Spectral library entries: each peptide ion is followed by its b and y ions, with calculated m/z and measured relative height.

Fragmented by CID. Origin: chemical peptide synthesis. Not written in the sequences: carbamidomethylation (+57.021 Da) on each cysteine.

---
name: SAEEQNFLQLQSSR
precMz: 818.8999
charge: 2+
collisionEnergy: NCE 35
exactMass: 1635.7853
mz_array: [262.151,288.119,349.183,417.162,477.242,545.220,546.793,590.326,610.823,659.263,675.344,718.384,739.865,775.384,806.332,831.468,919.416,978.537,1047.474,1092.580,1160.558,1220.638,1288.617,1349.681,1375.649,1462.681]
intensity_array: [7,3,62,9,66,9,2,100,4,10,8,97,17,3,32,79,35,36,44,46,45,18,49,6,11,5]
annotation: ["y2","b3","y3","b4","y4","b5","y9(2+)","y5","y10(2+)","b6","y11(2+)","y6","y12(2+)","y13(2+)","b7","y7","b8","y8","b9","y9","b10","y10","b11","y11","b12","b13"]

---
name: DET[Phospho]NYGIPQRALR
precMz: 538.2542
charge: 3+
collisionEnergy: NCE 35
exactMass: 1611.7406
mz_array: [175.119,245.077,370.730,426.091,427.272,455.783,594.336,627.761,663.280,684.843,703.197,740.453,760.219,873.303]
intensity_array: [1,10,100,5,7,53,30,3,1,35,7,2,1,3]
annotation: ["y1","b2","y6(2+)","b3","y7(2+)","y8(2+)","y10(2+)","b10(2+)","b11(2+)","y11(2+)","b5","y6","b6","b7"]

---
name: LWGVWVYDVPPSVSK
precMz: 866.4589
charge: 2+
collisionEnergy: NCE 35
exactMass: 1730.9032
mz_array: [300.171,333.213,357.192,456.261,517.298,614.351,638.832,642.340,713.419,741.408,809.917,828.446,904.472,991.509,1019.499,1090.578,1118.567,1215.620,1276.657,1375.726,1399.704,1432.747,1498.773]
intensity_array: [5,1,6,12,3,100,2,13,20,25,3,16,7,52,11,30,52,2,52,2,2,11,5]
annotation: ["b2","y3","b3","b4","y5","y6","y11(2+)","b5","y7","b6","y14(2+)","y8","b7","y9","b8","y10","b9","b10","y11","y12","b12","y13","b13"]

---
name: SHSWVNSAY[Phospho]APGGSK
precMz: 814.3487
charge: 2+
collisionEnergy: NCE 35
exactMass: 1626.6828
mz_array: [234.145,291.166,312.130,348.188,380.157,399.680,415.676,435.199,445.241,498.210,516.278,556.714,565.748,592.232,597.278,640.758,658.787,669.269,697.780,702.303,711.321,741.296,759.307,770.833,798.353,830.344,869.390,917.376,1031.419,1112.420,1130.488,1183.457,1316.567,1337.531,1394.552,1403.599,1481.585]
intensity_array: [2,4,14,5,3,1,3,2,70,24,23,4,3,3,71,7,8,11,4,5,34,10,47,46,29,23,16,39,100,42,58,61,68,5,2,83,6]
annotation: ["y2","y3","b3","y4","y7(2+)","b7(2+)","y8(2+)","b8(2+)","y5","b4","y6","b9(2+)","y11(2+)","b10(2+)","b5","b11(2+)","y12(2+)","b12(2+)","b13(2+)","y13(2+)","b6","b14(2+)","y7","y14(2+)","b7","y8","b8","y9","y10","b9","y11","b10","y12","b12","b13","y13","b14"]

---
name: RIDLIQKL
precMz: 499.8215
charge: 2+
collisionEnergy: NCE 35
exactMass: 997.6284
mz_array: [260.197,270.192,306.197,370.227,385.219,388.255,434.274,611.388,614.424,739.446,867.541]
intensity_array: [19,2,1,8,29,4,3,62,12,100,8]
annotation: ["y2","b2","b5(2+)","b6(2+)","b3","y3","b7(2+)","b5","y5","b6","b7"]

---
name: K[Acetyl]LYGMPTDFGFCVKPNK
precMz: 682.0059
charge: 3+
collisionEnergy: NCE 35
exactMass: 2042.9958
mz_array: [284.197,358.208,447.260,486.303,504.282,548.784,635.322,650.308,705.348,745.403,770.868,799.379,843.905,880.910,892.471,937.452,948.450,949.492,1096.561]
intensity_array: [7,3,8,2,1,4,5,2,20,1,5,30,1,100,2,3,2,3,2]
annotation: ["b2","y3","b3","y4","b4","y9(2+)","b5","b11(2+)","y12(2+)","y6","y13(2+)","y14(2+)","b14(2+)","y15(2+)","y7","y16(2+)","b8","y8","y9"]

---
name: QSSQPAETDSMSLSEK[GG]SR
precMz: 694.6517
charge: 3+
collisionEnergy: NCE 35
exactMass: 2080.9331
mz_array: [216.098,262.151,303.130,360.685,417.227,431.188,460.743,504.289,526.264,569.780,599.278,627.293,633.331,677.817,720.363,728.321,742.338,777.857,826.383,829.369,833.448,890.413,920.480,933.929,944.396,977.445,1051.520,1138.552]
intensity_array: [3,5,3,4,4,4,5,12,3,6,1,4,16,13,32,3,12,3,100,1,9,3,11,15,1,3,1,1]
annotation: ["b2","y2","b3","y5(2+)","y6(2+)","b4","y7(2+)","y3","y8(2+)","y9(2+)","b6","y10(2+)","y4","y11(2+)","y5","b7","y12(2+)","y13(2+)","y14(2+)","b8","y6","y15(2+)","y7","y16(2+)","b9","y17(2+)","y8","y9"]

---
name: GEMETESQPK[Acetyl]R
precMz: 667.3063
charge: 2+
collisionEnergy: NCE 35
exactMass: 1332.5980
mz_array: [318.112,345.224,442.277,444.233,447.154,508.754,548.202,570.336,574.274,657.368,677.245,764.277,786.410,887.458,892.335,1016.501,1147.541,1159.494]
intensity_array: [2,2,100,1,5,1,6,16,16,28,5,8,13,19,51,5,1,13]
annotation: ["b3","y2","y3","y7(2+)","b4","y8(2+)","b5","y4","y9(2+)","y5","b6","b7","y6","y7","b8","y8","y9","b10"]

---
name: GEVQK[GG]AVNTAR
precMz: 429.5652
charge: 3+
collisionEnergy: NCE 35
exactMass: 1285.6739
mz_array: [187.071,231.127,246.156,280.661,286.140,316.180,328.672,347.204,364.190,413.725,414.198,437.249,461.247,470.746,501.278,521.270,550.812,560.315,615.333,631.352,656.336,727.373,826.442]
intensity_array: [12,4,4,8,12,6,6,12,24,63,38,9,100,6,39,4,71,20,2,5,5,17,3]
annotation: ["b2","y4(2+)","y2","y5(2+)","b3","y6(2+)","b5(2+)","y3","b6(2+)","b7(2+)","b4","y7(2+)","y4","b8(2+)","y8(2+)","b9(2+)","y9(2+)","y5","y10(2+)","y6","b5","b6","b7"]

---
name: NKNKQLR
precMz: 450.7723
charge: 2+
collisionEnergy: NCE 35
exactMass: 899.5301
mz_array: [175.119,243.145,288.203,329.703,357.188,393.751,416.262,544.357,658.399,726.426]
intensity_array: [18,18,29,7,11,36,29,39,100,11]
annotation: ["y1","b2","y2","y5(2+)","b3","y6(2+)","y3","y4","y5","b6"]

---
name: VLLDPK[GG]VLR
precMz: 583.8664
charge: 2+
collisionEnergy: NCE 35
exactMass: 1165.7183
mz_array: [175.119,213.160,288.203,326.244,363.735,387.271,421.248,440.269,441.271,477.790,534.332,538.324,629.409,726.462,780.461,841.489,879.530,954.573,992.614,1067.657]
intensity_array: [3,33,6,11,62,6,8,1,37,96,22,3,4,100,4,73,5,57,8,1]
annotation: ["y1","b2","y2","b3","y5(2+)","y3","y6(2+)","b7(2+)","b4","y7(2+)","y8(2+)","b5","y4","y5","b6","y6","b7","y7","b8","y8"]

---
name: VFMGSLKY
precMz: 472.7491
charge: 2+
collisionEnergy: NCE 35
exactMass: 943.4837
mz_array: [182.081,247.144,310.176,349.681,378.185,382.212,423.260,435.206,510.292,522.238,567.314,635.322,698.354,763.417,845.423]
intensity_array: [57,46,9,5,8,22,6,3,5,2,33,20,100,74,7]
annotation: ["y1","b2","y2","y6(2+)","b3","b7(2+)","y3","b4","y4","b5","y5","b6","y6","b7","y7"]

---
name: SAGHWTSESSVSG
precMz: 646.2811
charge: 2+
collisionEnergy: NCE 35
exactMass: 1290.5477
mz_array: [262.140,349.172,353.157,428.683,436.204,472.199,515.715,538.736,539.236,565.246,567.247,602.765,608.765,640.284,727.316,753.326,856.358,939.405,943.390,1030.422,1129.491]
intensity_array: [3,1,3,8,8,6,19,14,7,50,6,6,100,1,4,1,17,1,12,19,29]
annotation: ["y3","y4","b4","b8(2+)","y5","b9(2+)","b10(2+)","y10(2+)","b5","y6","y11(2+)","y12(2+)","b12(2+)","b6","b7","y8","b8","y9","b9","b10","b11"]